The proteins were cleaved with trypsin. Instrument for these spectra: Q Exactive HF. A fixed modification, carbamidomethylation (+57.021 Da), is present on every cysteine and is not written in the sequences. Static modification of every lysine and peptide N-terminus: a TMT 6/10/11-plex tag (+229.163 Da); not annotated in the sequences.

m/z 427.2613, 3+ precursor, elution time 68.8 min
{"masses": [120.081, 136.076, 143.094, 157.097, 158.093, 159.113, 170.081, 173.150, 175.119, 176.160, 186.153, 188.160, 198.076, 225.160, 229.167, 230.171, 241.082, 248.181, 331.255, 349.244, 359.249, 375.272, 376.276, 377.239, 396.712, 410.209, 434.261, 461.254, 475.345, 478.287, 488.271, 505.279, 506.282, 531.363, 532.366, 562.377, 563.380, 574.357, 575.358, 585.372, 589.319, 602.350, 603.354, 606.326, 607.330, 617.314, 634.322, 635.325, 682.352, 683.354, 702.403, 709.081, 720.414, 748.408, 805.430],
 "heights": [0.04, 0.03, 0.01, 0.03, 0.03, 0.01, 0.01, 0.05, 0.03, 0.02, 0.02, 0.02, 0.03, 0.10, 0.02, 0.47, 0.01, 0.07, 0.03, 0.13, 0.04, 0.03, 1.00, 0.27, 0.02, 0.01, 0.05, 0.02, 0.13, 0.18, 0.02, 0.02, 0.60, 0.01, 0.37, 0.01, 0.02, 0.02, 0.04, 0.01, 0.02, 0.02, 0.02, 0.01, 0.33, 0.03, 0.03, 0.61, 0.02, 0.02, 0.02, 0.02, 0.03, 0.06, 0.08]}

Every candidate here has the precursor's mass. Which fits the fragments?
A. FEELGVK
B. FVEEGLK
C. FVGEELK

Answer A: FEELGVK. How many b and y ions does each candidate match? 8 for A, 2 for B and 2 for C.

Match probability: 0.99
Ion assignments:
120.081	immonium F
157.097	GV internal
230.171	cleaved tag
349.244	a1
359.249	y1-NH3
376.276	y1
377.239	b1
475.345	y2
478.287	a2
488.271	b2-H2O
506.282	b2
532.366	y3
607.330	a3
617.314	b3-H2O
635.325	b3
720.414	a4
748.408	b4
805.430	b5